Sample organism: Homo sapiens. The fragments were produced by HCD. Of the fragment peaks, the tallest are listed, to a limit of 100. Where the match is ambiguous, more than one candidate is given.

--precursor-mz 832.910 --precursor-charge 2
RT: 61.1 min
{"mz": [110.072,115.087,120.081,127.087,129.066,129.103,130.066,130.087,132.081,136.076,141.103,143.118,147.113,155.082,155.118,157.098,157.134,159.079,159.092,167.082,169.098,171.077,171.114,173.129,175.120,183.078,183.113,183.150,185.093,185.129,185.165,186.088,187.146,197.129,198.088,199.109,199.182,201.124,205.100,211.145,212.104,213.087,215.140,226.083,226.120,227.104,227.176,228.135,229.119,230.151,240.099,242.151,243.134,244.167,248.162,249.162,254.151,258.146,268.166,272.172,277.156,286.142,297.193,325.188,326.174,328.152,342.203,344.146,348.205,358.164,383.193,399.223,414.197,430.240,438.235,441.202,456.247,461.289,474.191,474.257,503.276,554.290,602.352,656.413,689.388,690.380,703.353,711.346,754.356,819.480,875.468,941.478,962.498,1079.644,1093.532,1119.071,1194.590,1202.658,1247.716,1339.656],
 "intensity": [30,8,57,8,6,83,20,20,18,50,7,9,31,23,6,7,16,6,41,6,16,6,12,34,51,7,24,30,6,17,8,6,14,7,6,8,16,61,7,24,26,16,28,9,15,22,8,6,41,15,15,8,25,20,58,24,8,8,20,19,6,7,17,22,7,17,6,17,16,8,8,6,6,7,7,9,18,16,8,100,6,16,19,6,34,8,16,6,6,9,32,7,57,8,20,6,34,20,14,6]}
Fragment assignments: 147.113 -> y1 +K; 248.162 -> y2 +T; 474.257 -> y4 +PE; 602.352 -> y5 +K; 689.388 -> y6 +S; 875.468 -> y7 +W; 438.235 -> y7++; 962.498 -> y8 +S; 1093.532 -> y9 +M; 1194.590 -> y10 +T; 229.119 -> b2 +LD; 342.203 -> b3 +L; 129.103 -> y1-H2O; 130.087 -> y1-NH3; 230.151 -> y2-H2O; 456.247 -> y4-H2O; 554.290 -> b5-H2O; 201.124 -> a2; 328.152 -> internal-PET; 358.164 -> internal-DLE; 159.092 -> imm W
Peptide: LDLETMSWSKPETK (confidence 90%)
Elemental formula: C73H117N17O25S
Share of listed intensity explained: 39%
Bond coverage: 11 of 13
Protein match: Host cell factor 2 (HCFC2, Q9Y5Z7)
Protein positions: 225-238
Protein's organism: Homo sapiens
Residues whose order the peaks leave open: L1-D2, P11-E12